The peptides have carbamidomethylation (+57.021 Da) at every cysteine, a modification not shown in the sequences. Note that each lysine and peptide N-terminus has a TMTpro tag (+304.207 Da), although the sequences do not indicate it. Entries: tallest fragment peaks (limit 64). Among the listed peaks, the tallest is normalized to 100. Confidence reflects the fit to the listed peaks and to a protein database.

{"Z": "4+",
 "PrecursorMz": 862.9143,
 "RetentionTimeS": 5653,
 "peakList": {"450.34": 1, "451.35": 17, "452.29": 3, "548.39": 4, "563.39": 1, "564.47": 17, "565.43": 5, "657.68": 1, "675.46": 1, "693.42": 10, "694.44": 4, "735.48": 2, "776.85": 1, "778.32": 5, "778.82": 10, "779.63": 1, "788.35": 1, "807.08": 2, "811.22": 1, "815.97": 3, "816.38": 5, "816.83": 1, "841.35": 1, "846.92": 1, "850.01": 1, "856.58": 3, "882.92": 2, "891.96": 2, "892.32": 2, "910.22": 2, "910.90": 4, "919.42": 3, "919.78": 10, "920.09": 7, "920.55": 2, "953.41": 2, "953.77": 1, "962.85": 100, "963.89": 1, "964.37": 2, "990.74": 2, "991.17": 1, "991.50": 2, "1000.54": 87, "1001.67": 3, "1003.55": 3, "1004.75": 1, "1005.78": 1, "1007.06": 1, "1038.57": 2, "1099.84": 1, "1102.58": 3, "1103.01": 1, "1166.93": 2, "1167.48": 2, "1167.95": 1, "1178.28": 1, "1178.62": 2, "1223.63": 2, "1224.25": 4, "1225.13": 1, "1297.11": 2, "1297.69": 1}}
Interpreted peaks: [(451.35, "y1"), (564.47, "y2"), (693.42, "y3"), (856.58, "y4"), (1003.55, "y5"), (1102.58, "b16²⁺"), (778.82, "b17³⁺"), (919.78, "b20³⁺"), (962.85, "b21³⁺"), (1000.54, "b22³⁺"), (882.92, "b13-H2O²⁺"), (452.29, "y1 isotope"), (565.43, "y2 isotope"), (694.44, "y3 isotope")]
Best hit: DIGHTHDDDIEETYEEELM(+15.99)YEIK - 99%
Molecular formula: C137[13C]14H228N30[15N]4O55S
Calculated monoisotopic mass: 3447.6161 Da
Mass error: +3.5 ppm
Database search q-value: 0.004
Protein: ADAM metallopeptidase domain 7 (ADAM7, A0A5K1VF20)

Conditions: Sample: Macaca mulatta. Sample conditions: run type: fraction series; material: seminal fluid; mixed conditions: pre-THC, moderate THC, heavy THC and post-discontinuation samples plus pooled reference. Enzyme: trypsin. The data come from Orbitrap Fusion. Expect fragment mass errors of up to 0.5 m/z.